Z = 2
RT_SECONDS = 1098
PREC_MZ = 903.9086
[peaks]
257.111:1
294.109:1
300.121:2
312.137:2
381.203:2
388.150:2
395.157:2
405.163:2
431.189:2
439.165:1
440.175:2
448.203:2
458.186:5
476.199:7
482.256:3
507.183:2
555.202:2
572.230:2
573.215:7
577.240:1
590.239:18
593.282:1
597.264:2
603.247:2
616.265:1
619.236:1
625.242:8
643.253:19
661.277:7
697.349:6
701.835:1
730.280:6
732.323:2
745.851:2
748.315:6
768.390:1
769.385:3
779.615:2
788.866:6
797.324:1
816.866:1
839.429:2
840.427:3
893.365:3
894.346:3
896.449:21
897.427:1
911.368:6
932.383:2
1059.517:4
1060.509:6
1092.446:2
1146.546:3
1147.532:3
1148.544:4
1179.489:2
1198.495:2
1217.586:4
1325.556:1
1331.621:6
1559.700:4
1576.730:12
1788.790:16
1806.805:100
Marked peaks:
y4: 482.256
y6: 697.349
y7: 768.390
y8: 839.429
y9: 896.449
y10: 1059.517
y11: 1146.546
y12: 1217.586
y13: 1331.621
y14++: 701.835
y16: 1576.730
y16++: 788.866
b4: 405.163
b5: 476.199
b6: 590.239
b7: 661.277
b8: 748.315
b9: 911.368
b14: 1325.556
y5-NH3: 593.282
y16-NH3: 1559.700
b3-H2O: 300.121
b5-H2O: 458.186
b6-H2O: 572.230
b6-NH3: 573.215
b9-H2O: 893.365
b9-NH3: 894.346
b12-H2O: 1092.446
b13-H2O: 1179.489
a5: 448.203
precursor: 1806.805
Proposed sequence: TESSANASYGAASQTSFK, firm
Chemical formula: C75H115N21O31; Precursor mass error: -2.3 ppm; Explained intensity: 70%; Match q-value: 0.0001; Protein: TonB-dependent outer membrane receptor (CCNA_01738, A0A0H3C848); Protein positions: 358-375; Species: Caulobacter vibrioides

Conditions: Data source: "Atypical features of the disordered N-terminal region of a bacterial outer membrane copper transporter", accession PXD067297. The biological material was derived from Caulobacter vibrioides NA1000. The protease here was trypsin. The spectra were recorded on timsTOF Pro.